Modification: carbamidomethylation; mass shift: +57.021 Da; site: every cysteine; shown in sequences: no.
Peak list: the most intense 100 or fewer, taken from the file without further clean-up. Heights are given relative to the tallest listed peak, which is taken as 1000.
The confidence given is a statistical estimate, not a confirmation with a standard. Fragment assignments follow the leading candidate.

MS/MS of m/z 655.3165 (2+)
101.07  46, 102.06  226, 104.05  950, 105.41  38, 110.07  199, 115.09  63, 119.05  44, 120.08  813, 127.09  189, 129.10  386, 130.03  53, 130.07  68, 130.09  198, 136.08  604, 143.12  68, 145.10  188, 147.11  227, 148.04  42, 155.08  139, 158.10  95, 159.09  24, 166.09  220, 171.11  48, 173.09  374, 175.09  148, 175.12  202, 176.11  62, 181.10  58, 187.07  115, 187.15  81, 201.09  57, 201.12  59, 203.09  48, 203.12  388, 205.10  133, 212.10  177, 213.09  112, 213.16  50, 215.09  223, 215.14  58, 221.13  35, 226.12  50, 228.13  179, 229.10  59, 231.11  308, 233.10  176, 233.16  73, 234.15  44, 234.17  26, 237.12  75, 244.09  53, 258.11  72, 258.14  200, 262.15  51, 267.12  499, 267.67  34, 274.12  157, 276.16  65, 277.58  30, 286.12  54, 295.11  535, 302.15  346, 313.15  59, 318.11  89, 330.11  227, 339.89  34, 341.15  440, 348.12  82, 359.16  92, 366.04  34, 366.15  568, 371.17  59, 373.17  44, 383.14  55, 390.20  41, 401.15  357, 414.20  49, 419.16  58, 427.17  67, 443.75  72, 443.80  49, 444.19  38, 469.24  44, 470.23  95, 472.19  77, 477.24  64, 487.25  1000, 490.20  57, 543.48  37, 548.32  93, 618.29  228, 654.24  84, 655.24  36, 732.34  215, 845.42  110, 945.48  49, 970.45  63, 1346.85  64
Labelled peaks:
* 102.06 = Imm-E
* 104.05 = Imm-M
* 120.08 = Imm-F
* 129.10 = y(1)-H2O
* 130.09 = y(1)-NH3
* 147.11 = y(1)
* 231.11 = b(2)-CH4SO
* 258.14 = y(2)-H2O
* 267.12 = a(2)
* 276.16 = y(2)
* 295.11 = b(2)
* 302.15 = b(3)-CH4SO
* 341.15 = int PNE
* 366.15 = b(3)
* 390.20 = y(3)
* 469.24 = y(4)-H2O
* 470.23 = y(4)-NH3
* 472.19 = int MPNE
* 487.25 = y(4)
* 618.29 = y(5)
* 732.34 = y(6)
* 845.42 = y(7)
Leading candidate: M[+15.9949]FAVINMPNEK
Confidence: 90%
Theoretical neutral mass: 1308.6206 Da; Mass error: -1.7 ppm; Matched intensity: 50%; Cleavages seen: 9 of 10; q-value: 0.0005; Order not fixed by the main ion series: M1-F2

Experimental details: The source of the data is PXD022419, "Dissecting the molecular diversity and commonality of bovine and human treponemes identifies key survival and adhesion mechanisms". enzyme=trypsin. The instrument was Q Exactive.